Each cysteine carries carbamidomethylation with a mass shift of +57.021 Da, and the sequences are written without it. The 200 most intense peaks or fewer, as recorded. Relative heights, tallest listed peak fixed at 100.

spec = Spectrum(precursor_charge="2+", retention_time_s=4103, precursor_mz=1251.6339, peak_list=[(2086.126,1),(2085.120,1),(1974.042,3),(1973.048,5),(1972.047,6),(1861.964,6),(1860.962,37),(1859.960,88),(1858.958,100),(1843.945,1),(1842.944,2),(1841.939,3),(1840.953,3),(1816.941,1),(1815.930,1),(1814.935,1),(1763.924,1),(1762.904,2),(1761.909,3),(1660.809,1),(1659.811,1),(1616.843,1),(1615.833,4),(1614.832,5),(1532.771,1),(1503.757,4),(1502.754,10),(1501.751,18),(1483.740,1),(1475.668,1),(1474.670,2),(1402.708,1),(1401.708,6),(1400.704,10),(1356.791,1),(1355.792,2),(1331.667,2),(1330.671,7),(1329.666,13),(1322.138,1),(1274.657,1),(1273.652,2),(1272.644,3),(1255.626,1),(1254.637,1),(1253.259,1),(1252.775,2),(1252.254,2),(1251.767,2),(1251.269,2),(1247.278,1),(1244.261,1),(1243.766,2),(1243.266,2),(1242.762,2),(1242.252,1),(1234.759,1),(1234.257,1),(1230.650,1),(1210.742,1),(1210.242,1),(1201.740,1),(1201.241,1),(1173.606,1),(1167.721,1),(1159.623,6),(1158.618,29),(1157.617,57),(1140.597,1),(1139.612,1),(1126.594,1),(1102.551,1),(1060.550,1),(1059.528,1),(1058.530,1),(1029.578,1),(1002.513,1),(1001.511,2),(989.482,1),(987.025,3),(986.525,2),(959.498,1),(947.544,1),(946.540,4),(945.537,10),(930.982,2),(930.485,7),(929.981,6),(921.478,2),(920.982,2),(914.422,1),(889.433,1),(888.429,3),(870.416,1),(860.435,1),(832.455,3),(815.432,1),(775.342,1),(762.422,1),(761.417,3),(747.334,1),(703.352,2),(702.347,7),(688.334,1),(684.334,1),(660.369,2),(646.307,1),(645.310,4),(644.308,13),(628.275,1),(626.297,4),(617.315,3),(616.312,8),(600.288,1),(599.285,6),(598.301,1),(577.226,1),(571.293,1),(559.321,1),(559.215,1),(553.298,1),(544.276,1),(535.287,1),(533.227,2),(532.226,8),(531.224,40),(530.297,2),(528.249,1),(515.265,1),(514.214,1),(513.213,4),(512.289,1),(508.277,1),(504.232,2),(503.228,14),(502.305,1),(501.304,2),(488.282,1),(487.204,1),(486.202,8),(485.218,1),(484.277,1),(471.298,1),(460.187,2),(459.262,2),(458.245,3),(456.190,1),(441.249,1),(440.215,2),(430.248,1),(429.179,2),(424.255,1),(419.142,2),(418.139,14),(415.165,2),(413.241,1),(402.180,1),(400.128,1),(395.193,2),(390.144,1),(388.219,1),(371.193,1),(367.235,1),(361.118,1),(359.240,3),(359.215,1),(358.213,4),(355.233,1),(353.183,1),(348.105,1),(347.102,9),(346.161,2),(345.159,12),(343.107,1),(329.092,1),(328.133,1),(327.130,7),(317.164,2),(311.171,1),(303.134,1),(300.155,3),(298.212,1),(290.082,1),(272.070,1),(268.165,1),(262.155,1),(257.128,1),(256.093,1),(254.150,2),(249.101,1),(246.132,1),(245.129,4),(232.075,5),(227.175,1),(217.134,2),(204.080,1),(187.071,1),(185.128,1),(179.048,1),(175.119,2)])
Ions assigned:
y18 1858.958
y18 iso1 1859.960
y11 1157.617
b5 531.224
y18 iso2 1860.962
y11 iso1 1158.618
y15 1501.751
b4 418.139
a5 503.228
y13 1329.666
b6 644.308
int(CAL) 345.159
y15 iso1 1502.754
y9 945.537
y14 1400.704
b3 347.102
a6 616.312
b5 iso1 532.226
y13 iso1 1330.671
y18^2 iso1 930.485
y11 iso2 1159.623
y18 iso3 1861.964
y18^2 929.981
y14 iso1 1401.708
y19 1972.047
y19 iso1 1973.048
y16 1614.832
int(CA) 232.075
int(PF) 245.129
y16 iso1 1615.833
b6 iso1 645.310
b5-18 513.213
y9 iso1 946.540
y15 iso2 1503.757
int(IPF) 358.213
b6-18 626.297
y18-18 1840.953
b8 888.429
int(CALI) 458.245
y12 1272.644
y7 761.417
y3 359.240
a6 iso1 617.315
y17 1761.909
y8 832.455
y19 iso2 1974.042
y19^2 iso1 987.025
int(DLA) 300.155
y18^2 iso2 930.982
a5 iso1 504.232
y1 175.119
y13 iso2 1331.667
b4 iso1 419.142
y19^2 986.525
y12 iso1 1273.652
int(PF-28) 217.134
b9 1001.511
y17 iso1 1762.904
b5 iso2 533.227
y6 660.369
y18-18^2 iso1 921.478
y18-18^2 920.982
int(PFLTA) 530.297
int(CAL) iso1 346.161
int(PFLT) 459.262
int(ECA) 361.118
int(EC) 290.082
y14 iso2 1402.708
b6 iso2 646.307
y16 iso2 1616.843
y20 iso1 2086.126
y5 559.321
int(ECA-18) 343.107
y4 488.282
a4 390.144
y8-17 815.432
b5-18 iso1 514.214
int(LI) 227.175
b3 iso1 348.105
b8 iso1 889.433
int(ALI) 298.212
b2 187.071
y20 2085.120
y12-17 1255.626
int(IPF) iso1 359.215
y11-17 1140.597
y7 iso1 762.422
int(CA-28) 204.080
b4-18 400.128
y11-18 1139.612
int(LIPF) 471.298
b9 iso1 1002.513
y12-18 1254.637
y12 iso2 1274.657
b3-18 329.092
int(AL) 185.128
a8 860.435
y9 iso2 947.544
b8-18 870.416
int(PF) iso1 246.132
b10 1102.551
int(EC-18) 272.070
y15-18 1483.740
b11 1173.606
Peptide: GECALIPFLTAGDPDLATTAEALR - 99%
Mods: only the fixed ones; Calculated mass: 2501.2472 Da; Precursor error: +2.4 ppm; Explained intensity: 84%; Cleavages seen: 20 of 23; Source protein: Tryptophan synthase alpha chain (trpA, P77960); Residues: 15-38; Measured neutral mass: 2501.253 Da

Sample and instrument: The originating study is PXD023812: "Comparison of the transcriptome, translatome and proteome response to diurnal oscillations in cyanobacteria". The sample was prepared from Synechocystis sp. PCC 6803 substr. GT-I. Experimental condition: strain: PCC 6803 substrain GT-I; material: cells; medium: BG-11; setting: turbidostat photobioreactor, artificial day-night light regime, 7% CO2. Cleaved with trypsin. Peptides were fragmented with HCD and the spectra were recorded on Q Exactive HF.